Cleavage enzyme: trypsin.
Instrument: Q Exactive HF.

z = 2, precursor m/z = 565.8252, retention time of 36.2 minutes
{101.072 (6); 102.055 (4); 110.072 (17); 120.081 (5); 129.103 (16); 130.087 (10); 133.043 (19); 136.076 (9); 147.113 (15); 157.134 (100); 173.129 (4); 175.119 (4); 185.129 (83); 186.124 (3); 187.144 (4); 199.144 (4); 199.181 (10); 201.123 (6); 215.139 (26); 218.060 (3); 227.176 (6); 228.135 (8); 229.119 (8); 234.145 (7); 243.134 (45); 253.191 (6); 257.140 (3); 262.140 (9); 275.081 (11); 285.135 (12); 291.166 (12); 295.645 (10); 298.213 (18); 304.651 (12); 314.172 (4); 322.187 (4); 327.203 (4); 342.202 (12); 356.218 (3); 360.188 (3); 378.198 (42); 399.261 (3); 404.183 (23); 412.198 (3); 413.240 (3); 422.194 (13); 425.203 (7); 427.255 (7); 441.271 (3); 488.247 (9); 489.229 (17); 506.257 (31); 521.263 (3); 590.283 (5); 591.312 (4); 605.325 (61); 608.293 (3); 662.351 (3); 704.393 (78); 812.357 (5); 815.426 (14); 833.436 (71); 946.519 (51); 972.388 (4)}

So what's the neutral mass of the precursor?
1129.636 Da, the result of (m/z minus 1.00728) times 2.

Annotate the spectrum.
immonium Q 101.072; immonium E 102.055; y1-H2O+ 129.103; y1-NH3+ 130.087; y1+ 147.113; a2+ 157.134; b2+ 185.129; int. VV 199.144; int. LL-CO 199.181; int. EV-CO 201.123; int. LE-CO 215.139; int. LL 227.176; int. VQ 228.135; int. EV 229.119; y2+ 234.145; int. LE 243.134; y3+ 291.166; b3+ 298.213; int. VVQ 327.203; int. LEV 342.202; int. LLE 356.218; y4-H2O+ 360.188; y4+ 378.198; a4+ 399.261; b4+ 427.255; int. LEVV 441.271; y5-H2O+ 488.247; y5-NH3+ 489.229; y5+ 506.257; y6+ 605.325; y7+ 704.393; y8-H2O+ 815.426; y8+ 833.436; y9+ 946.519

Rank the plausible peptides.
ALLEVVQSGSK (prob. 99%)